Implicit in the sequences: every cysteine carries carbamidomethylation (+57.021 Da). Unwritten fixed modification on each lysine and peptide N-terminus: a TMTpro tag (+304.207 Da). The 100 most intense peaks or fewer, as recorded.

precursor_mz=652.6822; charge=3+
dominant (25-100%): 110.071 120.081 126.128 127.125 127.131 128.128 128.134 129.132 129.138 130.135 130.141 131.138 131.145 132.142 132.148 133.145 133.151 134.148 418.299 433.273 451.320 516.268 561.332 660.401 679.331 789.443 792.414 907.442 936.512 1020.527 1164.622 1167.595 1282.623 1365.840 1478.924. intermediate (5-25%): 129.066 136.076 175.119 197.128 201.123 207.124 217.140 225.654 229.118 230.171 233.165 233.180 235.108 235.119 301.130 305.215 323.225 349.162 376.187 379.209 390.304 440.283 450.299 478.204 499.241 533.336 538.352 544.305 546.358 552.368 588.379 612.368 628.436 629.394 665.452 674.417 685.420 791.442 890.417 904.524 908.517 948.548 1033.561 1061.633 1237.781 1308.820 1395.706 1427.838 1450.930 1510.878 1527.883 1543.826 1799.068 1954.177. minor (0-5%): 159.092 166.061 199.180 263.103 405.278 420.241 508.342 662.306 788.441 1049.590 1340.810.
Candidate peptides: {"QQIDFLDIYHGFR": 0.99}
Modifications: only the fixed ones
Formula: C85[13C]7H135N21[15N]2O24
Calculated mass: 1955.0226 Da
Error: +1.1 ppm
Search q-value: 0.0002
Order taken from the database: G11-F12
Annotated peaks:
789.443  b4
907.442  y7
120.081  F immonium
561.332  b2
679.331  y5
792.414  y6
433.273  b1
127.125  reporter
516.268  y4
128.128  reporter
131.145  reporter
127.131  reporter
130.141  reporter
129.138  reporter
131.138  reporter
110.071  H immonium
132.148  reporter
128.134  reporter
129.132  reporter
126.128  reporter
1020.527  y8
130.135  reporter
132.142  reporter
133.145  reporter
134.148  reporter
1282.623  y10
133.151  reporter
936.512  b5
1167.595  y9
1164.622  b7
379.209  y3
674.417  b3
305.215  whole tag
136.076  Y immonium
175.119  y1
229.118  ID internal
499.241  y4-NH3
235.108  DF-CO internal
201.123  ID-CO internal
890.417  y7-NH3
301.130  YH internal
908.517  a5
376.187  IDF internal
533.336  a2
1395.706  y11
544.305  b2-NH3
1049.590  b6
662.306  y5-NH3
263.103  DF internal
405.278  a1
Another precursor seems to contribute: LQNMLEEQLTK/3 at m/z 652.38, with y1 451.320, b2 546.358, y2 552.368, b3 660.401, y3 665.452, b4 791.442, b5 904.524, b6 1033.561

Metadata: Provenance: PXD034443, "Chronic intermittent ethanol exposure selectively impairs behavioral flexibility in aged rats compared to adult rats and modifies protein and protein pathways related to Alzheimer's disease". organism=Rattus norvegicus. Experimental condition: material: hippocampus; time: young adult (8 weeks old at start); tmt mix: ethanol gavage and water gavage rats; fraction: 7. The digesting enzyme was trypsin. Source instrument: Q Exactive HF.